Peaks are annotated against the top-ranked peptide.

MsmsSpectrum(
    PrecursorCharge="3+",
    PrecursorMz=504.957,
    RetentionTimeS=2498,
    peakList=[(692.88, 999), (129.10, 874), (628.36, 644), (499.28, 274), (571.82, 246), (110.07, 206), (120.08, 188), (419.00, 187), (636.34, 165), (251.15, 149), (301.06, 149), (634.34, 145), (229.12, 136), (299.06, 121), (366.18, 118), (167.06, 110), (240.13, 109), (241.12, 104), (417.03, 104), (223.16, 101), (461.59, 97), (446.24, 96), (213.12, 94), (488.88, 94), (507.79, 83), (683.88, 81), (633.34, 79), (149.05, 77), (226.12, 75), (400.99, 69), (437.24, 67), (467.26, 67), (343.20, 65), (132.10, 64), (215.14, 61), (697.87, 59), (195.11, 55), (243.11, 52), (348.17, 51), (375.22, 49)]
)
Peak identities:
* 132.10 = y1+
* 240.13 = b2-H2O+
* 241.12 = b2-NH3+
* 507.79 = y8++
* 571.82 = y9++
* 628.36 = y10++
* 683.88 = y11-H2O++
* 692.88 = y11++
Best match: KEIQLQERERAL
Confidence in the match: highly likely
Elemental formula: C64H113N21O21 | Theoretical neutral mass: 1511.8420 Da | Bonds covered: 5 of 11 | Protein's organism: Homo sapiens | Neutral mass: 1511.849 Da | Order taken from the database: L5-A11

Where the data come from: Sample origin: Homo sapiens. Conditions of this sample: strain: HAP1; material: cultured cells; extract: HLA class I immunopeptides (W6/32 immunoprecipitation). Protease treatment was omitted before the peptides were measured. Instrument: Q Exactive HF; fragmentation: HCD.